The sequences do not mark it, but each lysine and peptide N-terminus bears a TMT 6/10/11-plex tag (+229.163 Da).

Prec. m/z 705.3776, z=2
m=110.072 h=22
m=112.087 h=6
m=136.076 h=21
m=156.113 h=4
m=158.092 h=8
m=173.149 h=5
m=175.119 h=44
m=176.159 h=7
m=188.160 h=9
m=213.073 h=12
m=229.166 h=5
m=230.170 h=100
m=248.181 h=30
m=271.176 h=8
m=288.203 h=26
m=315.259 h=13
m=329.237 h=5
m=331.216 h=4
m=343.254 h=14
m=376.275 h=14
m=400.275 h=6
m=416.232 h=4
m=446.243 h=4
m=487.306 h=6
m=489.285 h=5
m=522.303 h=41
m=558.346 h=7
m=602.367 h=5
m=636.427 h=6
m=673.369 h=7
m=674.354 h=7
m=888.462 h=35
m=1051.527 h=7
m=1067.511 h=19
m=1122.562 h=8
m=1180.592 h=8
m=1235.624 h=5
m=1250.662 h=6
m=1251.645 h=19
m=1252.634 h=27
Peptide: LGSAGGTDYALR
Assignment confidence: 0.99
Other candidates: none close
Mods: only the fixed ones
Chemical formula: C58[13C]4H101N16[15N]O20
Precursor error: -7.6 ppm
Share of listed intensity explained: 63%
Organism: Equus caballus
Measured neutral mass: 1408.741 Da
Assigned peaks:
230.170 → whole tag
175.119 → y1+
522.303 → y4+
888.462 → b8+
288.203 → y2+
136.076 → imm Y
1067.511 → y11+
343.254 → b1+
315.259 → a1+
158.092 → y1-NH3+
1122.562 → b10+
271.176 → y2-NH3+
558.346 → b4+
1051.527 → b9+
112.087 → imm R-NH3
487.306 → b3+
400.275 → b2+

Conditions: The origin of the sample is Equus caballus. The sample: strain: Warmblood; material: gluteus medius muscle; mixed groups: myofibrillar myopathy and control horses in one TMT10 set; extract: RIPA buffer protein extract, tryptic peptides. Enzymatic digestion was performed using trypsin. Recorded on Q Exactive HF.